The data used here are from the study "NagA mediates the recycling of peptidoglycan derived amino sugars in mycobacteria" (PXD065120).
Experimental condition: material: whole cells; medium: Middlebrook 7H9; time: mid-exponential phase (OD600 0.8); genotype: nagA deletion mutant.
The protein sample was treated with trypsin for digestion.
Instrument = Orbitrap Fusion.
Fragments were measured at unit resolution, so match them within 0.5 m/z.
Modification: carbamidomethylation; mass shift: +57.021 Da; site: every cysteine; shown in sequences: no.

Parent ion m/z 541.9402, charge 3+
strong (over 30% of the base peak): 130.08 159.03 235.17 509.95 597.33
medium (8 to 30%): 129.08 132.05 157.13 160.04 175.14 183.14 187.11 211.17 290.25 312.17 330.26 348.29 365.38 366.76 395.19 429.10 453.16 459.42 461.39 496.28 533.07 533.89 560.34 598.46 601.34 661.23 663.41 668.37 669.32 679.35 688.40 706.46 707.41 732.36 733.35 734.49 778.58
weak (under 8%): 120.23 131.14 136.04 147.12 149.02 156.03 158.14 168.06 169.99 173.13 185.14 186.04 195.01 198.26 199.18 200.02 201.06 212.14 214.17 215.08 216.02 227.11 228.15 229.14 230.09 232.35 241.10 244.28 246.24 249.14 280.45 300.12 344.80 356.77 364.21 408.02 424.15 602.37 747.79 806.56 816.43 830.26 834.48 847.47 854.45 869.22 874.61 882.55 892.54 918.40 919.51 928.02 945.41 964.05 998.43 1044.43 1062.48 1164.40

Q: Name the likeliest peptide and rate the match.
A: HPLITGSWATTM[+15.9949]HR
P(correct): 99%

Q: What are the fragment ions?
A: Imm-W (159.03); y(1) (175.14); b(2) (235.17); y(2) (312.17); b(3)-H2O (330.26); b(3) (348.29); y(6)++ (366.76); b(4) (461.39); b(10)++ (533.07); y(4) (560.34); b(6)-H2O (601.34); y(5) (661.23); b(7)-H2O (688.40); b(7) (706.46); y(6) (732.36); y(6) isotope (733.35); b(8) (892.54); y(7) (918.40); y(7) isotope (919.51); y(9) (1062.48)

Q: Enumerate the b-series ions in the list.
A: b2, b3, b4, b7, b8 and b10.

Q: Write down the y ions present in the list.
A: y1, y2, y4, y5, y6, y7 and y9.